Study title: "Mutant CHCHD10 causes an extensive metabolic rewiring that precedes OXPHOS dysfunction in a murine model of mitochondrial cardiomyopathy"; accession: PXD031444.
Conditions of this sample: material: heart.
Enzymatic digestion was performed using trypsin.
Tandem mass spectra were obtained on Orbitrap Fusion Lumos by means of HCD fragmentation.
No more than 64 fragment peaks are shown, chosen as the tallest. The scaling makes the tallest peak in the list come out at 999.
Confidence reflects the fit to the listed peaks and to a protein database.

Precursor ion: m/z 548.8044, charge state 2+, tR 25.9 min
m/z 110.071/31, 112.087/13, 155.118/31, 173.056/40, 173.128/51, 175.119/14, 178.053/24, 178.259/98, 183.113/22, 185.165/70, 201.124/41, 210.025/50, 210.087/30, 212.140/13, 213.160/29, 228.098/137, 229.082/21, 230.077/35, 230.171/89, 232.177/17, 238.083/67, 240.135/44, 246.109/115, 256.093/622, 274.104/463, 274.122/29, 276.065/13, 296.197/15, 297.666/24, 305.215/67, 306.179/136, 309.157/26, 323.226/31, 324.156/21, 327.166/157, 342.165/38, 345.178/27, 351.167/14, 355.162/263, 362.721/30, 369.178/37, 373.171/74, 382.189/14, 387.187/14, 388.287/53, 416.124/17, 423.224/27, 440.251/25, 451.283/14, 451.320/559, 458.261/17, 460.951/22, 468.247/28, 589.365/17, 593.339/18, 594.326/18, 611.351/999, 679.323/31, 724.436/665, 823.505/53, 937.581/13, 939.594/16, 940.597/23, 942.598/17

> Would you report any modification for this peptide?
Affirmative: carbamidomethylation on C6 and a TMTpro tag on K7.

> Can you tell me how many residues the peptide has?
A total of 7 residues.

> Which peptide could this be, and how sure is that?
DGTVLC[Carbamidomethyl]K[TMTpro]
Match probability: 98%
Alternatives: nothing close

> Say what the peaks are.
[(173.06, "b2"), (173.13, "int. TV-CO"), (183.11, "int. TV-H2O"), (185.17, "int. VL-CO"), (201.12, "int. TV"), (213.16, "int. VL"), (246.11, "a3"), (256.09, "b3-H2O"), (274.10, "b3"), (274.12, "int. LC[Carbamidomethyl]"), (305.22, "cleaved tag"), (345.18, "a4"), (355.16, "b4-H2O"), (373.17, "b4"), (451.32, "y1"), (468.25, "b5-H2O"), (593.34, "y2-H2O"), (594.33, "y2-NH3"), (611.35, "y2"), (724.44, "y3"), (823.51, "y4")]

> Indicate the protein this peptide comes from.
Transgelin-2 (Tagln2, Q9WVA4), residues 58 to 64 (other genes whose proteins hold it: 2).

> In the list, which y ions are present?
y1, y2, y3 and y4.